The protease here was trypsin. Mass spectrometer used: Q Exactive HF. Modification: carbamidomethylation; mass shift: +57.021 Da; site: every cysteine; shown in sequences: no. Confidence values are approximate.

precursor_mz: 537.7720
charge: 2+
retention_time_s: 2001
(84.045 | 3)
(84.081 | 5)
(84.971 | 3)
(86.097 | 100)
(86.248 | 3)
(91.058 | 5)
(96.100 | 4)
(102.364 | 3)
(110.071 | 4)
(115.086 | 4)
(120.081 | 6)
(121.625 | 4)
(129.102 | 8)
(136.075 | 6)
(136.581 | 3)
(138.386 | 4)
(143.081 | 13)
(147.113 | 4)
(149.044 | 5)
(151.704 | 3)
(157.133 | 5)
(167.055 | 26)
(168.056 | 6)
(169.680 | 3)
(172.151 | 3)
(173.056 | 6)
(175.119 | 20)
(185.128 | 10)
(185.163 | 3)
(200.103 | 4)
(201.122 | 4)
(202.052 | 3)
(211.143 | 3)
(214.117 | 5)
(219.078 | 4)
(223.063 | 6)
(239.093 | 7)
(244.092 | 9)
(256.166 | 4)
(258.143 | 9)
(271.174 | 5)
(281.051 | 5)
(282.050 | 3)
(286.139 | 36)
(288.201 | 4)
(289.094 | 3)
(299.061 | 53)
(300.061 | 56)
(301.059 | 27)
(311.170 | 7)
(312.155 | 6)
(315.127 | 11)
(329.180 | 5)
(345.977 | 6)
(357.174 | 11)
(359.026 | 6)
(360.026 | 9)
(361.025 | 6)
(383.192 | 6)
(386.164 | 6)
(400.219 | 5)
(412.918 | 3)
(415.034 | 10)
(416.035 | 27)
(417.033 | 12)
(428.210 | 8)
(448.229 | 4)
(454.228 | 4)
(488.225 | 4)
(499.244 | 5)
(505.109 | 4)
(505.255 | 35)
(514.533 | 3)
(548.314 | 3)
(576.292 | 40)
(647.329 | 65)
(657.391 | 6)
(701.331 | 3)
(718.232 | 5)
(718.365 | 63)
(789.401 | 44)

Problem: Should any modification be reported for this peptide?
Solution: No modification to report.

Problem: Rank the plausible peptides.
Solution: GDIAAAAGCLR [very strong]

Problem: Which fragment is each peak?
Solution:
86.097 → L/I immonium
115.086 → int. AA-CO
143.081 → int. AA
157.133 → int. IA-CO
173.056 → b2
175.119 → y1
185.128 → int. IA
200.103 → int. AAG
214.117 → int. AAA
256.166 → int. IAA
258.143 → a3
271.174 → y2-NH3
286.139 → b3
288.201 → y2
289.094 → int. AGC
329.180 → a4
357.174 → b4
400.219 → a5
428.210 → b5
448.229 → y3
488.225 → y4-NH3
499.244 → b6
505.255 → y4
576.292 → y5
647.329 → y6
701.331 → y7-NH3
718.365 → y7
789.401 → y8

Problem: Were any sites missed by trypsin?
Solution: It has none.

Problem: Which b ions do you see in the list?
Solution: b2, b3, b4, b5 and b6.

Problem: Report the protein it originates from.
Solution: Aldehyde dehydrogenase (ASPBRDRAFT_194438, A0A1L9UPC5), residues 117 to 127.

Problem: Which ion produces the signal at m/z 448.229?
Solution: The annotation at m/z 448.229 is y3, which stands for the last 3 residues (CLR), charge 1+.